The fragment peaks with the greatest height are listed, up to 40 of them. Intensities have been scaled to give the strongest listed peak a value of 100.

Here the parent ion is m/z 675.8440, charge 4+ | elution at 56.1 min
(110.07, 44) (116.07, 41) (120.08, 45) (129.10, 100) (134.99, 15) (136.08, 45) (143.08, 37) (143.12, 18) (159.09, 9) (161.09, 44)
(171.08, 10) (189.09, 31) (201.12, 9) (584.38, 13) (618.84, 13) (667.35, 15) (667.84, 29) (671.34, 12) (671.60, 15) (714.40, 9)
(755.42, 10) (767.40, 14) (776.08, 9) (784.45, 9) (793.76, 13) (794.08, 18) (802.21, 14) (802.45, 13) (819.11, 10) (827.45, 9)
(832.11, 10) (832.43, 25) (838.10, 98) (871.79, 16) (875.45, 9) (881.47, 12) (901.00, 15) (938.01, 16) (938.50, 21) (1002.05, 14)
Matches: {"STGEDAHKLIDFLKLKRNQQEDD": "90%"}
PTMs: none
Molecular formula: C115H186N34O41
Theoretical neutral mass: 2699.3515 Da
Matched intensity: 44%
Species: Homo sapiens
Order not fixed by the main ion series: G3-E4, D5-H7, I10-D11, F12-D23
Fragment matches:
838.10 y21^3
120.08 imm F
161.09 a2
110.07 imm H
189.09 b2
938.50 y15^2 M+1
938.01 y15^2
871.79 y22^3
671.60 prec-NH3^4
767.40 y12^2
1002.05 y16^2
881.47 y14^2
671.34 prec-H2O^4
171.08 b2-H2O
776.08 y19^3

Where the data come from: Species in the dataset: Escherichia coli and Homo sapiens. These peptides were analyzed without prior protease digestion. MS/MS on Orbitrap Exploris 480, fragmentation by HCD.